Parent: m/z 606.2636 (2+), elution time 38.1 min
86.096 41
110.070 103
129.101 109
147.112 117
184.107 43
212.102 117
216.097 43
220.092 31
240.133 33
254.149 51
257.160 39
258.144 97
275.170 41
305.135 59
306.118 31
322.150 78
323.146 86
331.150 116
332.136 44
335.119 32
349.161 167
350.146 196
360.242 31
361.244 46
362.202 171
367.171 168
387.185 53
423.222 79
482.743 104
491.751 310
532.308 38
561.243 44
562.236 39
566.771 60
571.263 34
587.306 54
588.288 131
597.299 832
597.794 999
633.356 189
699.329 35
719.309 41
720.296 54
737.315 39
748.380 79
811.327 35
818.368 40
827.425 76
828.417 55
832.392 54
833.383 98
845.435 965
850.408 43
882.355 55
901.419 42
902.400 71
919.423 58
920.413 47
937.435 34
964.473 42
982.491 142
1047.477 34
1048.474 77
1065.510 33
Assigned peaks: 147.112 [y1 +K]; 811.327 [y7]; 882.355 [y8 +A]; 129.101 [y1-H2O]; 818.368 [y8-CH4SO]; 86.096 [imm L/I]
First choice: ESIANNSSDM[+15.9949]K 90%
Modified residues: oxidation on M10; Elemental formula: C46H78N14O22S; Calculated mass: 1210.5136 Da; Explained intensity: 5%; Bond coverage: 3 of 10; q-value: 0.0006; Observed mass: 1210.513 Da

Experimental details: Sample details: organism: Saccharomyces cerevisiae. Digestion protease: trypsin. Ion dissociation was performed by HCD.